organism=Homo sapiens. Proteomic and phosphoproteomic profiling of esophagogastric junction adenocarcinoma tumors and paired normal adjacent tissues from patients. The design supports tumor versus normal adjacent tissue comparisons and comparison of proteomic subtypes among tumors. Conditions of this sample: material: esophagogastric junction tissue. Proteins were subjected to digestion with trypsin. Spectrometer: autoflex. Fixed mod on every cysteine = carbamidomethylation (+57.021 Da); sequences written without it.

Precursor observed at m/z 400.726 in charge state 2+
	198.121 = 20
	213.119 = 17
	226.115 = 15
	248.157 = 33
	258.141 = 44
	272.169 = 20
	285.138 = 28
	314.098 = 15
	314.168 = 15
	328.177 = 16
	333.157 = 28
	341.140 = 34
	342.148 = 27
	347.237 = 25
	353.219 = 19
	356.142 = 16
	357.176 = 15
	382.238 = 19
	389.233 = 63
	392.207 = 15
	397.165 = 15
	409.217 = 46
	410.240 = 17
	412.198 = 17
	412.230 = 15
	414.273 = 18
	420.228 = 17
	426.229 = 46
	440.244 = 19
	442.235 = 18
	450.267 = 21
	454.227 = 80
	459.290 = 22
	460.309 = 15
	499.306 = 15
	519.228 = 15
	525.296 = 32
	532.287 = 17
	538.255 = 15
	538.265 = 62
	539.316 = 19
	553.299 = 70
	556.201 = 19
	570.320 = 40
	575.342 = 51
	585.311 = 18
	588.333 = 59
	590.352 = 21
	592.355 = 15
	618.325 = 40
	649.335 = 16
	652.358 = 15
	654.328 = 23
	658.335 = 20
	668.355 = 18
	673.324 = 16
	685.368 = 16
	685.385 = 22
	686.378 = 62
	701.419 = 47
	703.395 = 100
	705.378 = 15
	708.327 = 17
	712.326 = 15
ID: PQDLVTK (good)
PTMs: none
Formula: C35H61N9O12
Share of listed intensity explained: 36%
Bonds covered: 6 of 6
Protein's organism: Homo sapiens
Order taken from the database: none
Peak identities: a2 at 198.121, b2 at 226.115, y2 at 248.157, b3 at 341.140, internal QDL at 357.176, parent-NH3++ at 392.207, a4 at 426.229, b4 at 454.227, y4 at 460.309, a5 at 525.296, b5 at 553.299, y5 at 575.342, b6 at 654.328, y6-H2O at 685.385, y6-NH3 at 686.378, y6 at 703.395